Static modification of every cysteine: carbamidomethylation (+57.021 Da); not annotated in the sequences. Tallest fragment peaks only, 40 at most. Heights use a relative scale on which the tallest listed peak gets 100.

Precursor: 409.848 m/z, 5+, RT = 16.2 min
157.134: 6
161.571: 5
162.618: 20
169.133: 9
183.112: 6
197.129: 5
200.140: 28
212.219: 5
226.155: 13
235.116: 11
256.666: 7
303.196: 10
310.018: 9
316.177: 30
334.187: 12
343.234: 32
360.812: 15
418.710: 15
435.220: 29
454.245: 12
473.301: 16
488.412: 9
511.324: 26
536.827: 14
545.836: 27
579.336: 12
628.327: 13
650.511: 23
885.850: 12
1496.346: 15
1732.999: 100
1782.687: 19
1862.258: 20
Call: LAKAEDAKKPEKPKPAPVK, probability 0.90
PTMs: none; Calculated monoisotopic mass: 2044.2045 Da; Matched intensity: 40%
Assignments:
ion	m/z
y16+	1732.999
y3+	343.234
y10++	545.836
y5+	511.324
y13+++	473.301
y10-H2O++	536.827
b6+	628.327
a2+	157.134

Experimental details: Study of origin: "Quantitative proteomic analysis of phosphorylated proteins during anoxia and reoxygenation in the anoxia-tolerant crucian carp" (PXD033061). The specimen is from Carassius carassius. Experimental condition: material: brain; extract: phosphopeptides (TiO2 enrichment). The proteins were cleaved with trypsin. Instrument | Q Exactive.